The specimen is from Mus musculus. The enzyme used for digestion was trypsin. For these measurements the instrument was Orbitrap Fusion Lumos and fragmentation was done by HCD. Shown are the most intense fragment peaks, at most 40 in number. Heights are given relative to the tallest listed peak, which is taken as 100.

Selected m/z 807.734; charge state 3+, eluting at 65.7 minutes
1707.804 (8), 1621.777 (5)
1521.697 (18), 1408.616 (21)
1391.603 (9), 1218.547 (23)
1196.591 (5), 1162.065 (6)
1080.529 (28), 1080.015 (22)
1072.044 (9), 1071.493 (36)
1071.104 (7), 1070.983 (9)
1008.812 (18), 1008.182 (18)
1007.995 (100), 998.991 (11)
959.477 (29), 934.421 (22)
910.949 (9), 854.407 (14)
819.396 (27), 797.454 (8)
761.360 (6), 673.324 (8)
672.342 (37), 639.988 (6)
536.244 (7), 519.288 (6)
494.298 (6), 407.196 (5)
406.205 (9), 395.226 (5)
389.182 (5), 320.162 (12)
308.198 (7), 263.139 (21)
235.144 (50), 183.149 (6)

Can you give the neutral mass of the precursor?
That works out to 2420.180 Da: (m/z − 1.00728) × 3.

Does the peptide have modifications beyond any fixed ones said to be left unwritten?
Yes. To report: oxidation to kynurenine on W11.

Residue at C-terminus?
Arginine, symbol R.

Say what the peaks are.
406.205 [y(4)], 519.288 [y(5)], 819.396 [y(8)], 934.421 [y(9)], 1071.493 [y(10)], 536.244 [y(10)^2], 1218.547 [y(11)], 1408.616 [y(12)], 1521.697 [y(13)], 761.360 [y(13)^2], 1707.804 [y(15)], 854.407 [y(15)^2], 910.949 [y(16)^2], 959.477 [y(17)^2], 1007.995 [y(18)^2], 263.139 [b(2)], 320.162 [b(3)], 407.196 [b(4)], 1391.603 [y(12)-NH3], 998.991 [y(18)-H2O^2], 389.182 [b(4)-H2O], 235.144 [a(2)], 308.198 [int PPI], 395.226 [int SPPI], 494.298 [int PPISV]

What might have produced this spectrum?
VYGSPPISVLW(kyn)FHDGNEISSGR
Match probability: 0.90
Other possibilities: nothing close

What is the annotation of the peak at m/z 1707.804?
The ion at m/z 1707.804 is y(15), corresponding to the last 15 residues (SVLWFHDGNEISSGR), charge 1+.

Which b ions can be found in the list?
b2, b3 and b4.

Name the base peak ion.
The peak at m/z 1007.995 is the ion y(18)^2, which here means the last 18 residues (PPISVLWFHDGNEISSGR), charge 2+.

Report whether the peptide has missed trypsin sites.
None.